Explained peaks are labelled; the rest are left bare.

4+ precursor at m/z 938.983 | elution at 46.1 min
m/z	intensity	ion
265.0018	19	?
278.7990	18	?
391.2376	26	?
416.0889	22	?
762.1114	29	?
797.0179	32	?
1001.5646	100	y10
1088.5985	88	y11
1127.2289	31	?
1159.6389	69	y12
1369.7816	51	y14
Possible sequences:
1. ADTSSQGALVFLSKDYEIESQNPLASPTNTLLGSAK 60%

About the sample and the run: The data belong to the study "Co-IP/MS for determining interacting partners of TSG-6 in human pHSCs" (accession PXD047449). In terms of species, the sample is from Homo sapiens. Sample conditions: material: primary hepatic stellate cells; treatment: recombinant His-tagged TSG-6; time: 2 h; extract: anti-His tag co-immunoprecipitation. Digestion protease: trypsin. Recorded with HCD fragmentation (instrument: Orbitrap Fusion).